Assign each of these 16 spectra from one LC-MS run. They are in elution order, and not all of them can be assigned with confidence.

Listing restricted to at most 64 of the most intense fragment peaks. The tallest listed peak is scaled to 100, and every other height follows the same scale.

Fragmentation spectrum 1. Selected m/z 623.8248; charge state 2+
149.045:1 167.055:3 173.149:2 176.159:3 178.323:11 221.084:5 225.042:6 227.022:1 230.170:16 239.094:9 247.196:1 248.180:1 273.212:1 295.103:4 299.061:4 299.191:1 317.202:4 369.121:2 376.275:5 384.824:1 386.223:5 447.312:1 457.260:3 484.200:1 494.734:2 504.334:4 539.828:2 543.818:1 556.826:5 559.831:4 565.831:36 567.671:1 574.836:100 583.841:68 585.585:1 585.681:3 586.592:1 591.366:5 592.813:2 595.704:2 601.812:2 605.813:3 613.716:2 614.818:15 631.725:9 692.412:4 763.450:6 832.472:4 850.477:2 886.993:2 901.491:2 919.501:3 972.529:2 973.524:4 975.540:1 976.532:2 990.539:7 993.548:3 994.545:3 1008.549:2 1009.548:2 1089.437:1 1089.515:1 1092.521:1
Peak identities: 376.275 is y1; 447.312 is y2; 504.334 is y3; 591.366 is y4; 692.412 is y5; 763.450 is y6; 317.202 is b1; 484.200 is b2; 832.472 is y7-H3PO4; 386.223 is b2-H3PO4; 457.260 is b3-H3PO4; 574.836 is precursor-H3PO4++; 614.818 is precursor-H2O++; 230.170 is tag ion
Potential peptides:
1) (+229.16)-SS(+79.97)ATSGAK(+229.16) (favoured)
2) (+229.16)-S(+79.97)SATSGAK(+229.16) (outside chance)
The site of the modification is ambiguous.
Organism: Mus musculus
Neutral mass: 1245.635 Da

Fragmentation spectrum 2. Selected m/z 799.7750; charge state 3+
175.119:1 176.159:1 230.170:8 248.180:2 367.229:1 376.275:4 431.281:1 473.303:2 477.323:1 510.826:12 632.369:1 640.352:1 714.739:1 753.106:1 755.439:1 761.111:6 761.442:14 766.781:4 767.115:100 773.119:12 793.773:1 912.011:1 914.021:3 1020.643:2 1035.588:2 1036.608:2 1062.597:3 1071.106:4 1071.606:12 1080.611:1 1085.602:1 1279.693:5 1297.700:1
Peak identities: 376.275 is y1; 477.323 is y2; 1020.643 is y5; 510.826 is y5++; 632.369 is y7++; 473.303 is b2; 914.021 is y13-H3PO4++; 1036.608 is b8-H3PO4; 1279.693 is b10-H3PO4; 640.352 is b10-H3PO4++; 912.011 is b13-H3PO4++; 767.115 is precursor-H3PO4+++; 793.773 is precursor-H2O+++; 230.170 is tag ion
Potential peptides:
1) (+229.16)-SRPLNAVS(+79.97)QDGK(+229.16)ETK(+229.16) (probable)
PTMs: a TMT 6/10/11-plex tag on the N-terminus, phosphorylation on S8, a TMT 6/10/11-plex tag on K12 and a TMT 6/10/11-plex tag on K15
Bond coverage: 5 of 14
Neutral mass: 2396.303 Da

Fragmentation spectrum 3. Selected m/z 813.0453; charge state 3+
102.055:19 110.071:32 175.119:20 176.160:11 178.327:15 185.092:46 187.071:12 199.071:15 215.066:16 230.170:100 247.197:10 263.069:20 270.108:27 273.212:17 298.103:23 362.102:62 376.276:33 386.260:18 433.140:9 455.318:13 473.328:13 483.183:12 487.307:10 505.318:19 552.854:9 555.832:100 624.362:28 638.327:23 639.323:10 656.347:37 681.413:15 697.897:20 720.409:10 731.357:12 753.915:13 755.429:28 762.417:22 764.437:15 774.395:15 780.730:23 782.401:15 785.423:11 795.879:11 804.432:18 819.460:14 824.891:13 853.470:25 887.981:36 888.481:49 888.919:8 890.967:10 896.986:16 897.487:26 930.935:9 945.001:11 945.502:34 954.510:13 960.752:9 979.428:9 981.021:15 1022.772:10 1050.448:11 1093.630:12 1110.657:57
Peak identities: 175.119 is y1; 656.347 is y5; 1110.657 is y7; 555.832 is y7++; 624.362 is y8++; 697.897 is y9++; 762.417 is y10++; 215.066 is b2; 362.102 is b3; 433.140 is b4; 639.323 is y5-NH3; 1093.630 is y7-NH3; 853.470 is y12-H3PO4++; 896.986 is y13-H3PO4++; 298.103 is b3-CH4SO; 483.183 is b5-CH4SO; 187.071 is a2; 102.055 is imm(E); 110.071 is imm(H); 230.170 is tag ion; 897.487 is y13-H3PO4++ iso1
Potential peptides:
1) (+42.01)-GDM(+15.99)ANSS(+79.97)IEFHPK(+229.16)PQQQR (probable)
PTMs: acetylation on the N-terminus, oxidation on M3, phosphorylation on S7 and a TMT 6/10/11-plex tag on K13
Bond coverage: 9 of 17
Organism: Mus musculus
Neutral mass: 2436.114 Da

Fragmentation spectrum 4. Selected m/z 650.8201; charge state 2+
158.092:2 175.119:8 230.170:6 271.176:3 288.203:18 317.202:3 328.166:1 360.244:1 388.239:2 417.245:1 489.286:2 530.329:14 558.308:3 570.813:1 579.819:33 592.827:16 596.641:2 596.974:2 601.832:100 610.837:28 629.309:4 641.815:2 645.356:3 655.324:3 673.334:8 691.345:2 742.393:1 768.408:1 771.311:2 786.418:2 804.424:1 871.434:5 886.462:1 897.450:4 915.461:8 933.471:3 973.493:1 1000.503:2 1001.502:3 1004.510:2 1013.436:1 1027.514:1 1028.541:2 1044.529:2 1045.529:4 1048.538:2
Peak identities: 175.119 is y1; 288.203 is y2; 417.245 is y3; 530.329 is y4; 645.356 is y5; 317.202 is b1; 388.239 is b2; 489.286 is b3; 771.311 is b5; 1013.436 is b7; 158.092 is y1-NH3; 271.176 is y2-NH3; 886.462 is y8-H3PO4; 558.308 is b4-H3PO4; 673.334 is b5-H3PO4; 786.418 is b6-H3PO4; 915.461 is b7-H3PO4; 1028.541 is b8-H3PO4; 360.244 is a2; 601.832 is precursor-H3PO4++; 641.815 is precursor-H2O++; 230.170 is tag ion
Potential peptides:
1) (+229.16)-SATS(+79.97)DLELR (secure)
PTMs: a TMT 6/10/11-plex tag on the N-terminus and phosphorylation on S4
Bond coverage: 8 of 8
Organism: Mus musculus
Neutral mass: 1299.626 Da

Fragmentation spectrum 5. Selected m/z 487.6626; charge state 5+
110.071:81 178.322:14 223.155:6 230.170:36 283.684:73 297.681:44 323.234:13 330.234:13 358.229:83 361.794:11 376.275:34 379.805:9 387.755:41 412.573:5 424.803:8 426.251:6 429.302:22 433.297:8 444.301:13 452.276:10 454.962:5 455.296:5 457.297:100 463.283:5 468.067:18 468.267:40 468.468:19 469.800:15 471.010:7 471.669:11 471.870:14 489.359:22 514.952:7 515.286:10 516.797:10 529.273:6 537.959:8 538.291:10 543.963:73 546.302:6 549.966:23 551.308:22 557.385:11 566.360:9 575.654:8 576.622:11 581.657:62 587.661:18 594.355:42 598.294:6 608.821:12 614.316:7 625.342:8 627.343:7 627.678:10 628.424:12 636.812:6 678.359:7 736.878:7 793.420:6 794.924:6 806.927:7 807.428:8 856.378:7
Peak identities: 376.275 is y1; 489.359 is y2; 323.234 is y3++; 387.755 is y4++; 452.276 is y5++; 516.797 is y6++; 576.622 is y12+++; 614.316 is y13+++; 358.229 is b1; 457.297 is b2; 594.355 is b3; 297.681 is b3++; 426.251 is b6++; 412.573 is b9+++; 551.308 is y7-H3PO4++; 608.821 is y8-H3PO4++; 330.234 is a1; 429.302 is a2; 566.360 is a3; 468.067 is precursor-H3PO4^5; 110.071 is imm(H); 230.170 is tag ion; 468.267 is precursor-H3PO4^5 iso1; 468.468 is precursor-H3PO4^5 iso2
Potential peptides:
1) (+229.16)-QVHISGIRDS(+79.97)EEERIK(+229.16) (probable)
PTMs: a TMT 6/10/11-plex tag on the N-terminus, phosphorylation on S10 and a TMT 6/10/11-plex tag on K16
Bond coverage: 12 of 15
Organism: Mus musculus
Neutral mass: 2433.277 Da

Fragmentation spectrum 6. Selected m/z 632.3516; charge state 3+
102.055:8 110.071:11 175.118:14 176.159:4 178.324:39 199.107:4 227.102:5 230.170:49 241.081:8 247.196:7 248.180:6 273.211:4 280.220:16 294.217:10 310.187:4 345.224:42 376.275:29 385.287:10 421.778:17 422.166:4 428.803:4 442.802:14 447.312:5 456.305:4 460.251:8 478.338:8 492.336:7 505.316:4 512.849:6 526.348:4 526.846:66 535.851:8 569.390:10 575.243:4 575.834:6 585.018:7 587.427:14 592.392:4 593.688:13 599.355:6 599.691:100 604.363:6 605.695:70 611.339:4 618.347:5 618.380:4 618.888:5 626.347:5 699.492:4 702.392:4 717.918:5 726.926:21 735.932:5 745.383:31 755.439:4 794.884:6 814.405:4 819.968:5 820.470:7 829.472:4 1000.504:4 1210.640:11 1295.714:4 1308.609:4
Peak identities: 175.118 is y1; 345.224 is y3; 460.251 is y4; 745.383 is y7; 1308.609 is y12; 587.427 is b1; 294.217 is b1++; 442.802 is b4++; 492.336 is b5++; 575.834 is b6++; 814.405 is y8-H3PO4; 1000.504 is y10-H3PO4; 1210.640 is y12-H3PO4; 526.846 is b6-H3PO4++; 618.888 is b8-H3PO4++; 726.926 is b10-H3PO4++; 755.439 is b11-H3PO4++; 599.691 is precursor-H3PO4+++; 626.347 is precursor-H2O+++; 230.170 is tag ion
Potential peptides:
1) (+229.16)-K(+229.16)PLSVS(+79.97)PSTDGLR (secure)
PTMs: a TMT 6/10/11-plex tag on the N-terminus, a TMT 6/10/11-plex tag on K1 and phosphorylation on S6
Bond coverage: 7 of 12
Neutral mass: 1894.033 Da

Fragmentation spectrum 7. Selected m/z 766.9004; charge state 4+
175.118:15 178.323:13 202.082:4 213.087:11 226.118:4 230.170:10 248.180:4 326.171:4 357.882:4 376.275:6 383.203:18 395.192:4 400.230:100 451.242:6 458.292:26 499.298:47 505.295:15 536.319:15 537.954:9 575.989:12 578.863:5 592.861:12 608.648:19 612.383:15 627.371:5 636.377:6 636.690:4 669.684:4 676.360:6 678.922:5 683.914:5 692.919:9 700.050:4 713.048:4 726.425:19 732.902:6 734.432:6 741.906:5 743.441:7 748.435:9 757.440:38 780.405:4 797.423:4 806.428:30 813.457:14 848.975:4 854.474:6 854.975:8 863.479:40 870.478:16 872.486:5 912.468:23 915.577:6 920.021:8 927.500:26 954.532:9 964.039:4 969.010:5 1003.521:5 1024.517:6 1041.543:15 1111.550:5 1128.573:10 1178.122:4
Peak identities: 175.118 is y1; 400.230 is y3; 499.298 is y4; 612.383 is y5; 726.425 is y6; 813.457 is y7; 870.478 is y8; 927.500 is y9; 1041.543 is y10; 1128.573 is y11; 915.577 is b4; 458.292 is b4++; 741.906 is b9++; 806.428 is b10++; 537.954 is b10+++; 912.468 is b12++; 608.648 is b12+++; 969.010 is b13++; 383.203 is y3-NH3; 1024.517 is y10-NH3; 1111.550 is y11-NH3; 536.319 is b6-H3PO4++; 592.861 is b7-H3PO4++; 636.377 is b8-H3PO4++; 676.360 is b8-H2O++; 692.919 is b9-H3PO4++; 732.902 is b9-H2O++; 757.440 is b10-H3PO4++; 797.423 is b10-H2O++; 863.479 is b12-H3PO4++; 920.021 is b13-H3PO4++; 1003.521 is b14-H2O++; 1178.122 is b19-H3PO4++; 202.082 is internal SN; 213.087 is internal PD; 226.118 is internal PQ; 326.171 is internal PDL; 230.170 is tag ion
Potential peptides:
1) (+229.16)-RGK(+229.16)DSS(+79.97)ISLEPDLSNGGSNIVPQR (favoured)
2) (+229.16)-RGK(+229.16)DS(+79.97)SISLEPDLSNGGSNIVPQR (outside chance)
The site of the modification is ambiguous.
Organism: Mus musculus
Neutral mass: 3063.572 Da

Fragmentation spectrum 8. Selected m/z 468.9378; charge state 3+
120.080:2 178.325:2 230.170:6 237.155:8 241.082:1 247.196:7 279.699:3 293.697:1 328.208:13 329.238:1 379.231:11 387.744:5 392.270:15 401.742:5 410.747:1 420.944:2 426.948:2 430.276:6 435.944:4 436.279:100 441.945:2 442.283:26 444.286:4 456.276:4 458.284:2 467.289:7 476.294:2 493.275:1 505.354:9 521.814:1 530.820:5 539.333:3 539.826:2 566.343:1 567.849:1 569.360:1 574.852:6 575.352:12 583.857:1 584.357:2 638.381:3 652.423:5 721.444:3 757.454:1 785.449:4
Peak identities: 237.155 is b2++; 293.697 is b3++; 401.742 is b5++; 458.284 is b6++; 456.276 is b2-NH3; 569.360 is b3-NH3; 328.208 is b4-H2O++; 785.449 is b5-NH3; 230.170 is tag ion
Potential peptides:
1) (+229.16)-SRISEIIDSR (probable)
PTMs: a TMT 6/10/11-plex tag on the N-terminus
Bond coverage: 4 of 9
Organism: Mus musculus
Neutral mass: 1403.792 Da

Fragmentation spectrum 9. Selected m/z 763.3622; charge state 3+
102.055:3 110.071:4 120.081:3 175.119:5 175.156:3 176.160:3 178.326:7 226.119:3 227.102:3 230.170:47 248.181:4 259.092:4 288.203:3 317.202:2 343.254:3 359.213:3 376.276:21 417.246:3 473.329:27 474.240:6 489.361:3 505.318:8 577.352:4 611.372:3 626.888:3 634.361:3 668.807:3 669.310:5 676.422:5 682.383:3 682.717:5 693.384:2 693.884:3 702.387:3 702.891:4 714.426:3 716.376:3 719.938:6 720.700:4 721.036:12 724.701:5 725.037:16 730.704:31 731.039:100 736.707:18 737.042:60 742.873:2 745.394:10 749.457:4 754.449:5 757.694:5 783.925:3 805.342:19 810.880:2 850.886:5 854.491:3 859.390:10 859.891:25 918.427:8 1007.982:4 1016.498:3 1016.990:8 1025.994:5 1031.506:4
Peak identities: 376.276 is y1; 473.329 is y2; 359.213 is b1; 474.240 is b2; 805.342 is b5; 918.427 is b6; 1031.506 is b7; 668.807 is b9++; 854.491 is y6-H3PO4; 693.384 is y10-H3PO4++; 859.390 is b13-H3PO4++; 730.704 is precursor-H3PO4+++; 102.055 is imm(E); 230.170 is tag ion; 693.884 is y10-H3PO4++ iso1
Potential peptides:
1) (+229.16)-EDSEDLLC(+45.99)RPQSS(+79.97)PK(+229.16) (favoured)
2) (+229.16)-EDSEDLLC(+45.99)RPQS(+79.97)SPK(+229.16) (outside chance)
The site of the modification is ambiguous.
Organism: Mus musculus
Neutral mass: 2287.065 Da

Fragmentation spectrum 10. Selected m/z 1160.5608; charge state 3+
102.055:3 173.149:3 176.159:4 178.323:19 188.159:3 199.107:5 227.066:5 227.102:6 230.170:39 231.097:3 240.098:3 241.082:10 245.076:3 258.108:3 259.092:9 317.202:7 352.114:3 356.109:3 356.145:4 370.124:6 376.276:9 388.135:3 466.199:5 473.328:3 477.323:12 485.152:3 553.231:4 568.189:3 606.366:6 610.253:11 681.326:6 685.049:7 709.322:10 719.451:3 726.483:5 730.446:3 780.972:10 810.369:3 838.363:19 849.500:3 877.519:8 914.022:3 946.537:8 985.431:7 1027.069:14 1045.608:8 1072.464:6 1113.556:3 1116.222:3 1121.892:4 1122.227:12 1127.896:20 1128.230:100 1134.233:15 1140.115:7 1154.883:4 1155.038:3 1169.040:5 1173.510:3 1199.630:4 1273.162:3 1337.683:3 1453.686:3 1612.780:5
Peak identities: 376.276 is y1; 477.323 is y2; 606.366 is y3; 719.451 is y4; 877.519 is y6; 317.202 is b1; 466.199 is b2; 553.231 is b3; 610.253 is b4; 709.322 is b5; 838.363 is b6; 985.431 is b7; 1072.464 is b8; 1173.510 is b9; 1169.040 is b19++; 946.537 is y7-H3PO4; 1045.608 is y8-H3PO4; 730.446 is y10-H3PO4++; 780.972 is y11-H3PO4++; 681.326 is a5; 810.369 is a6; 1127.896 is precursor-H3PO4+++; 1154.883 is precursor-NH3+++; 102.055 is imm(E); 230.170 is tag ion
Potential peptides:
1) (+229.16)-SC(+45.99)SGVEFSTSGSSNTDTGK(+229.16)VS(+79.97)GTLETK(+229.16) (probable)
PTMs: a TMT 6/10/11-plex tag on the N-terminus, methylthio (MMTS) blocking on C2, a TMT 6/10/11-plex tag on K19, phosphorylation on S21 and a TMT 6/10/11-plex tag on K27
Bond coverage: 15 of 26
Organism: Mus musculus
Neutral mass: 3478.661 Da

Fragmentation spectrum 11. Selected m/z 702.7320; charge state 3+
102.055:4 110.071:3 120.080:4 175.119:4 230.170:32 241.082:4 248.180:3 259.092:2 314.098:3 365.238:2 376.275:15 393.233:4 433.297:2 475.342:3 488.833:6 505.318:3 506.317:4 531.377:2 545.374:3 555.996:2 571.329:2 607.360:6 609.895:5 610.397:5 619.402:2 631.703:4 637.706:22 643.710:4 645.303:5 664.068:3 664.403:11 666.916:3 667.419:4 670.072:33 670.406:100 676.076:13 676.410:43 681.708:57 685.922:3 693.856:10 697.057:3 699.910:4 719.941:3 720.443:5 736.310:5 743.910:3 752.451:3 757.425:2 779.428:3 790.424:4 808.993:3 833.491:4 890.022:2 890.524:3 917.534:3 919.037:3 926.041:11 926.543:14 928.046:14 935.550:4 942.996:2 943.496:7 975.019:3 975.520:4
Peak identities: 376.275 is y1; 607.360 is y4; 393.233 is b1; 506.317 is b2; 619.402 is b3; 488.833 is b4++; 545.374 is b5++; 609.895 is b6++; 666.916 is b7++; 790.424 is y6-H3PO4; 365.238 is a1; 670.072 is precursor-H3PO4+++; 697.057 is precursor-NH3+++; 102.055 is imm(E); 230.170 is tag ion; 610.397 is b6++ iso1; 667.419 is b7++ iso1
Potential peptides:
1) (+229.16)-YILK(+229.16)LENS(+79.97)SGSK(+229.16) (probable)
PTMs: a TMT 6/10/11-plex tag on the N-terminus, a TMT 6/10/11-plex tag on K4, phosphorylation on S8 and a TMT 6/10/11-plex tag on K12
Bond coverage: 9 of 11
Organism: Mus musculus
Neutral mass: 2105.174 Da

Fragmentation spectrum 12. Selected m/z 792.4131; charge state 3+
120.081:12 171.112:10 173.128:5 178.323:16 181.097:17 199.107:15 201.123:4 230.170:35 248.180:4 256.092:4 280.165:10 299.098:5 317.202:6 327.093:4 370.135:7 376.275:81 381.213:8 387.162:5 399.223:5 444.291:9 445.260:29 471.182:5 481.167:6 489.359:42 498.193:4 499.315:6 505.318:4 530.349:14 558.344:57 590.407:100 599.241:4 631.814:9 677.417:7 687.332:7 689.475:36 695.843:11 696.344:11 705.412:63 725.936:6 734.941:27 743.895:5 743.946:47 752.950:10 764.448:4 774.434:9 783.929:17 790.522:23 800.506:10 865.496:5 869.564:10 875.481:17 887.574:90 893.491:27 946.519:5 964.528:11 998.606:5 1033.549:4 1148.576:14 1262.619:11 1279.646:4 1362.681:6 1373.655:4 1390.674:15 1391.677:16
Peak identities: 376.275 is y1; 489.359 is y2; 590.407 is y3; 689.475 is y4; 790.522 is y5; 887.574 is y6; 444.291 is y6++; 317.202 is b1; 445.260 is b2; 558.344 is b3; 705.412 is b4; 893.491 is b6; 964.528 is b7; 869.564 is y6-H2O; 998.606 is y7-NH3; 499.315 is y7-H2O++; 774.434 is b5-H2O; 875.481 is b6-H2O; 946.519 is b7-H2O; 1033.549 is b8-H3PO4; 1148.576 is b9-H3PO4; 1262.619 is b10-H3PO4; 1390.674 is b11-H3PO4; 530.349 is a3; 677.417 is a4; 865.496 is a6; 171.112 is internal PT-CO; 173.128 is internal TV-CO; 181.097 is internal PT-H2O; 199.107 is internal PT; 201.123 is internal TV; 399.223 is internal PTVT; 120.081 is imm(F); 230.170 is tag ion; 1391.677 is b11-H3PO4 iso1
Potential peptides:
1) (+229.16)-SQIFSTAS(+79.97)DNQPTVTIK(+229.16) (secure)
PTMs: a TMT 6/10/11-plex tag on the N-terminus, phosphorylation on S8 and a TMT 6/10/11-plex tag on K17
Bond coverage: 12 of 16
Organism: Mus musculus
Neutral mass: 2374.217 Da

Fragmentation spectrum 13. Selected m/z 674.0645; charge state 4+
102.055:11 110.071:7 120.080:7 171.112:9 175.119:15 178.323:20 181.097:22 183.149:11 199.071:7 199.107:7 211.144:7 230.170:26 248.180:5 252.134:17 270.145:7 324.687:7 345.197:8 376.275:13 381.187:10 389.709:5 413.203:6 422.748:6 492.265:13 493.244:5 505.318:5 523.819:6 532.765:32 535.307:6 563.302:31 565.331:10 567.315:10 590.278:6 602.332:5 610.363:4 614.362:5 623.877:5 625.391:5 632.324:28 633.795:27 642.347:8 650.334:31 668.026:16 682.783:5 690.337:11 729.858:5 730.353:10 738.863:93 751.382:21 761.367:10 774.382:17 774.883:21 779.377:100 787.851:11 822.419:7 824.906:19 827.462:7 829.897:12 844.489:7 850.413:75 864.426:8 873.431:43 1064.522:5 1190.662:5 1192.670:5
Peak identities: 175.119 is y1; 565.331 is y4; 682.783 is y11++; 787.851 is y13++; 345.197 is b1; 492.265 is b2; 563.302 is b3; 650.334 is b4; 779.377 is b5; 850.413 is b6; 844.489 is y7-H3PO4; 422.748 is y7-H3PO4++; 1064.522 is y9-H3PO4; 532.765 is y9-H3PO4++; 590.278 is y10-H3PO4++; 633.795 is y11-H3PO4++; 690.337 is y12-H3PO4++; 738.863 is y13-H3PO4++; 774.382 is y14-H3PO4++; 824.906 is y15-H3PO4++; 873.431 is y16-H3PO4++; 632.324 is b4-H2O; 761.367 is b5-H2O; 535.307 is a3; 751.382 is a5; 822.419 is a6; 171.112 is internal PT-CO; 181.097 is internal PT-H2O; 183.149 is internal PL-CO; 199.107 is internal PT; 211.144 is internal PL; 252.134 is internal APT-H2O; 270.145 is internal APT; 413.203 is internal PLSD; 567.315 is internal PTAPLS; 102.055 is imm(E); 110.071 is imm(H); 120.080 is imm(F); 230.170 is tag ion; 774.883 is y14-H3PO4++ iso1
Potential peptides:
1) (+229.16)-DFASEAPTAPLSDAC(+45.99)PLS(+79.97)PHRR (secure)
PTMs: a TMT 6/10/11-plex tag on the N-terminus, methylthio (MMTS) blocking on C15 and phosphorylation on S18
Bond coverage: 10 of 21
Neutral mass: 2692.229 Da

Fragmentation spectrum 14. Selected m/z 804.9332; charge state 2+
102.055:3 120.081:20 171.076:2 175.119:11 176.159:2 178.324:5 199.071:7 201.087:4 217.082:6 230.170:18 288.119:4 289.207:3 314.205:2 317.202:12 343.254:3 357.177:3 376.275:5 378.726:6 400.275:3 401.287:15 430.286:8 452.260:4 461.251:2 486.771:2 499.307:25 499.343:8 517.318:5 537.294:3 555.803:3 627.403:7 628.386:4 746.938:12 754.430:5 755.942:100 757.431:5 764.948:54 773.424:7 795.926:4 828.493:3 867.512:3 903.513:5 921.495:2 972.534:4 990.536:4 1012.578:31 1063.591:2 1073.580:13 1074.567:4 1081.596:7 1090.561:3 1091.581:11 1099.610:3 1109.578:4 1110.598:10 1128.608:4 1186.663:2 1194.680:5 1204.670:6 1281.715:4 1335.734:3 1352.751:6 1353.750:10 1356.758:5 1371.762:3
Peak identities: 175.119 is y1; 401.287 is y3; 828.493 is y7; 1012.578 is y9; 317.202 is b1; 430.286 is b2; 1081.596 is y10-H3PO4; 1194.680 is y11-H3PO4; 499.307 is b3-H3PO4; 754.430 is b6-H3PO4; 867.512 is b7-H3PO4; 1110.598 is b9-H3PO4; 289.207 is a1; 755.942 is precursor-H3PO4++; 795.926 is precursor-H2O++; 357.177 is internal LQD; 230.170 is tag ion
Potential peptides:
1) (+229.16)-SIS(+79.97)PSALQDLLR (probable)
PTMs: a TMT 6/10/11-plex tag on the N-terminus and phosphorylation on S3
Bond coverage: 6 of 11
Neutral mass: 1607.852 Da

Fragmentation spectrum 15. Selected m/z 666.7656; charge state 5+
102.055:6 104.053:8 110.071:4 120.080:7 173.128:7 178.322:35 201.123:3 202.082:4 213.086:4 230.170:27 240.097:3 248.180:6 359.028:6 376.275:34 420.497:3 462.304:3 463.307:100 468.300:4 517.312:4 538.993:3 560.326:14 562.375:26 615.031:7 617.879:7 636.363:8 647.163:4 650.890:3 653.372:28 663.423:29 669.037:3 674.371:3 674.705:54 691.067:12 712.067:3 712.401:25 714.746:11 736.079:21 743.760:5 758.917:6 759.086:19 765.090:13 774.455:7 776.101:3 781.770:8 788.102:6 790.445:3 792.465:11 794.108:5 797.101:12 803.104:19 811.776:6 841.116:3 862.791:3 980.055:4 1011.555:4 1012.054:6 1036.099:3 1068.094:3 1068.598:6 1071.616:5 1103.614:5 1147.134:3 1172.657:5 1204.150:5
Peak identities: 376.275 is y1; 463.307 is y2; 562.375 is y3; 663.423 is y4; 792.465 is y5; 468.300 is b6+++; 517.312 is b7+++; 560.326 is b8+++; 636.363 is b10+++; 1011.555 is b11++; 674.705 is b11+++; 1068.094 is b12++; 712.401 is b12+++; 1103.614 is b13++; 736.079 is b13+++; 1147.134 is b14++; 765.090 is b14+++; 1204.150 is b15++; 803.104 is b15+++; 774.455 is y5-H2O; 173.128 is internal TV-CO; 201.123 is internal TV; 202.082 is internal SN; 102.055 is imm(E); 104.053 is imm(M); 230.170 is tag ion; 1012.054 is b11++ iso1; 1068.598 is b12++ iso1
Potential peptides:
1) (+229.16)-EK(+229.16)SELK(+229.16)M(+15.99)EIDDLASNMETVSK(+229.16) (secure)
PTMs: a TMT 6/10/11-plex tag on the N-terminus, a TMT 6/10/11-plex tag on K2, a TMT 6/10/11-plex tag on K6, oxidation on M7 and a TMT 6/10/11-plex tag on K21
Bond coverage: 14 of 20
Organism: Mus musculus
Neutral mass: 3328.792 Da

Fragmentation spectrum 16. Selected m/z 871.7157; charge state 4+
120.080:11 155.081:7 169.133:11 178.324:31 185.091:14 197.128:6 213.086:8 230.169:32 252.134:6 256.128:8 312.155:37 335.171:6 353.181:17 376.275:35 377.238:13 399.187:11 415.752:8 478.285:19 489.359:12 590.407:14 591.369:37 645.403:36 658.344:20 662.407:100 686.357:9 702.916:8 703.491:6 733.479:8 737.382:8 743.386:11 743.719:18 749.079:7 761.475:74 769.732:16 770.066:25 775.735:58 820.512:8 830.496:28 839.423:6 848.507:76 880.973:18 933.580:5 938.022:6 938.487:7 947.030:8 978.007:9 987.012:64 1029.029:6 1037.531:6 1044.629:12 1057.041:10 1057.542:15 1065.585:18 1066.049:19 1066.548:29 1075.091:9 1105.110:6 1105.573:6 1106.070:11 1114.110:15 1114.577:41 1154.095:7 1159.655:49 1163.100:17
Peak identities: 376.275 is y1; 489.359 is y2; 590.407 is y3; 703.491 is y4; 933.580 is y6; 645.403 is y9++; 702.916 is y10++; 880.973 is y12++; 938.487 is y13++; 987.012 is y14++; 658.344 is y14+++; 1037.531 is y15++; 1066.049 is y16++; 1114.577 is y17++; 743.386 is y17+++; 1163.100 is y18++; 775.735 is y18+++; 377.238 is b1; 478.285 is b2; 591.369 is b3; 662.407 is b4; 761.475 is b5; 848.507 is b6; 1044.629 is b8; 1159.655 is b9; 978.007 is y14-H2O++; 1029.029 is y15-NH3++; 1057.041 is y16-H2O++; 1057.542 is y16-NH3++; 1105.573 is y17-H2O++; 1106.070 is y17-NH3++; 1154.095 is y18-H2O++; 830.496 is b6-H2O; 733.479 is a5; 820.512 is a6; 155.081 is internal PG; 169.133 is internal PV-CO; 185.091 is internal SP; 197.128 is internal PV; 213.086 is internal DP; 252.134 is internal PPG; 256.128 is internal PGT; 312.155 is internal PVD; 353.181 is internal PPGT; 399.187 is internal SPVD; 120.080 is imm(F); 230.169 is tag ion; 743.719 is y17+++ iso1; 1066.548 is y16++ iso1
Potential peptides:
1) (+229.16)-FTLAVSPVDPPGTPDY(+79.97)IDVTRETITLK(+229.16) (probable)
PTMs: a TMT 6/10/11-plex tag on the N-terminus, phosphorylation on Y16 and a TMT 6/10/11-plex tag on K27
Bond coverage: 21 of 26
Organism: Mus musculus
Neutral mass: 3482.834 Da

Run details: The sample analysed here came from Mus musculus. Tissue proteins extracted, trypsin digested, TMT 10-plex labeled and pooled; acetyl-lysine immunoaffinity enrichment, then TiO2 phosphopeptide enrichment of flow-through; 2D nanoLC-MS/MS on Dionex UltiMate 3000 with Orbitrap Fusion Lumos, MS2 quantification. Conditions of this sample: strain: C57BL/6J; material: quadriceps muscle; extract: TiO2 phosphopeptide enrichment (acetyl-lysine flow-through); sex: female; mixed groups: young, aged, aged + Corylin, pooled reference. Digestion enzyme: trypsin. The instrument in this experiment was Orbitrap Fusion Lumos.